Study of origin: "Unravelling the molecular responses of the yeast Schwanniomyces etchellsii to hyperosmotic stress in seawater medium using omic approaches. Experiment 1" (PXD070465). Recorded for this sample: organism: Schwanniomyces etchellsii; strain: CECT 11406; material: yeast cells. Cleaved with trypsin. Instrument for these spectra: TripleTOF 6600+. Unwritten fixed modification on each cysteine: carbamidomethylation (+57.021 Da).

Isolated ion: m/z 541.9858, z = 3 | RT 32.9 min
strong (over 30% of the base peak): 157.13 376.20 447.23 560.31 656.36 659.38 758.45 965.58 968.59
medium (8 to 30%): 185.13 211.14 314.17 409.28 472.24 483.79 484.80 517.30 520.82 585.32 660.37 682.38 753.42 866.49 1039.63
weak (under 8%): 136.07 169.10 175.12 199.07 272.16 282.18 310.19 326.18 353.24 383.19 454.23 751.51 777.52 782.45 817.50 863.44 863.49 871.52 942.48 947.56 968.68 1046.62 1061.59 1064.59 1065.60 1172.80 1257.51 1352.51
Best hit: ALESAIAPIVVLASNR, almost certain, 99%
PTMs: none
Elemental formula: C72H126N20O22
Calculated mass: 1622.9356 Da
Explained intensity: 83%
Bonds covered: 12 of 15
Residues the ladder does not order: A1-L2, S4-A5, S14-N15
Matched peaks:
ion	m/z
y5	560.31
y4	447.23
y6	659.38
b7	656.36
a2	157.13
b10	965.58
y3	376.20
y9	968.59
y7	758.45
y10	1039.63
b9	866.49
b5	472.24
b6	585.32
b8	753.42
b2	185.13
y9 2+	484.80
PI internal	211.14
b3	314.17
PIVV internal	409.28
AP internal	169.10
y1	175.12
SAI internal	272.16
IAP internal	282.18
b4-H2O	383.19
b5-H2O	454.23
y8	871.52
b10-H2O	947.56
b11-H2O	1046.62